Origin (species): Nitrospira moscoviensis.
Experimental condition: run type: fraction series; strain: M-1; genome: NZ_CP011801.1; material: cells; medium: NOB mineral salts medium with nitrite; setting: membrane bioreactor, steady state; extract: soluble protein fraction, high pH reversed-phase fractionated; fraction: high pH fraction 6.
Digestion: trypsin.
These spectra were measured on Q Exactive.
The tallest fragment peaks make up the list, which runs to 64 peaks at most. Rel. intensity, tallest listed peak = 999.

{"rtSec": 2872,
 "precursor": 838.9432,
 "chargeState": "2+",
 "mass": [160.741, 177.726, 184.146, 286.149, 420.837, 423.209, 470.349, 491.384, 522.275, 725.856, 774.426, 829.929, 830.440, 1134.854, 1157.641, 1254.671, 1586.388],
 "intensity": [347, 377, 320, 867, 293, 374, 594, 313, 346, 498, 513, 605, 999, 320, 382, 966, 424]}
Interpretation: ERHPPSPVVELFNR
Confidence: fairly high
Mods: none
Theoretical neutral mass: 1675.8794 Da
Mass error: -4.5 ppm
Share of listed intensity explained: 59%
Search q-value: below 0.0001
Protein match: SGNH hydrolase-type esterase domain-containing protein (NITMOv2_0347, A0A0K2G773)
Species: Nitrospira moscoviensis
Peak identities: 286.149 b2; 423.209 b3; 522.275 y9-NH3++; 774.426 y13++; 829.929 p-H2O++; 830.440 p-NH3++; 1157.641 y10; 1254.671 y11